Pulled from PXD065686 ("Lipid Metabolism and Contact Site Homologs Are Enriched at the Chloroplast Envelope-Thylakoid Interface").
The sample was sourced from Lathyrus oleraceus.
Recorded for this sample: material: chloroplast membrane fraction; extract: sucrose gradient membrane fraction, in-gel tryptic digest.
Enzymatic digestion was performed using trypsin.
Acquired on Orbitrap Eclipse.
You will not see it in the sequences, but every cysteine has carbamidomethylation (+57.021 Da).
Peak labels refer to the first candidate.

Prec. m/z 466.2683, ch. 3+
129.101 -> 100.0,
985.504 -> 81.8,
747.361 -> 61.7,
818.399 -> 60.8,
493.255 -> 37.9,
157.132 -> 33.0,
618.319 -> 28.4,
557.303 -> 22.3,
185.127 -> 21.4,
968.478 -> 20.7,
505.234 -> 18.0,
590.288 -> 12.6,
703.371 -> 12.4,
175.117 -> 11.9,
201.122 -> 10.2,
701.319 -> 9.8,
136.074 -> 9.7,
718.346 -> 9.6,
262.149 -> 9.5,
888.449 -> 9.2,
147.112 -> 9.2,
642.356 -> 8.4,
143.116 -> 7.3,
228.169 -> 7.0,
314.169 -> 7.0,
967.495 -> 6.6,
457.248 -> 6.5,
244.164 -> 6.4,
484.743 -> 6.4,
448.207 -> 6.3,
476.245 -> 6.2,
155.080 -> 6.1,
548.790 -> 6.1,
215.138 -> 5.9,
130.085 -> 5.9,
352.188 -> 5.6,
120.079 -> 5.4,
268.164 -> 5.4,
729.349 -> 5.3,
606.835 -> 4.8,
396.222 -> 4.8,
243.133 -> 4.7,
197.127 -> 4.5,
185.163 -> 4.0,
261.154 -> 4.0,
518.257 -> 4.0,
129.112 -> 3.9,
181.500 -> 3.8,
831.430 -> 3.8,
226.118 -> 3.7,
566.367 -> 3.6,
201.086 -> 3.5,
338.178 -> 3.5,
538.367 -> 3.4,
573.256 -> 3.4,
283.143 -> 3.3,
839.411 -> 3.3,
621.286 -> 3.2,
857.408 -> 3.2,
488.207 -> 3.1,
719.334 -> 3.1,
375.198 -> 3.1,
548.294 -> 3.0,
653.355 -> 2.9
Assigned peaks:
m/z 147.11: y1 +K
m/z 261.15: y2 +N
m/z 375.20: y3 +N
m/z 476.25: y4 +T
m/z 590.29: y5 +N
m/z 718.35: y6 +Q
m/z 831.43: y7 +I
m/z 888.45: y8 +G
m/z 985.50: y9 +P
m/z 493.26: y9^2
m/z 557.30: y10^2 +K
m/z 606.84: y11^2 +V
m/z 642.36: y12^2 +A
m/z 185.13: b2 +IA
m/z 566.37: b6
m/z 129.10: y1-H2O
m/z 130.09: y1-NH3
m/z 573.26: y5-NH3
m/z 701.32: y6-NH3
m/z 967.50: y9-H2O
m/z 968.48: y9-NH3
m/z 484.74: y9-NH3^2
m/z 548.29: y10-H2O^2
m/z 548.79: y10-NH3^2
m/z 157.13: a2
m/z 538.37: a6
m/z 155.08: internal PG
m/z 228.17: internal VK
m/z 268.16: internal PGI
m/z 396.22: internal PGIQ
Proposed peptides:
* IAVKPGIQNTNNK, probability 99%
Modifications: none | Chemical formula: C60H105N19O19 | Precursor error: -0.2 ppm | Share of listed intensity explained: 58% | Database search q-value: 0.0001 | Source protein: CRM domain-containing protein (KIW84_010981, A0A9D4YLA9) | Species: Pisum sativum | Precursor neutral mass: 1395.783 Da | Residues the ladder does not order: none
Probably co-isolated: IAELNESR/2 at m/z 466.25, with y1 175.12, y2 262.15, b3 314.17, y4 505.23, y5 618.32, y6 747.36, y7 818.40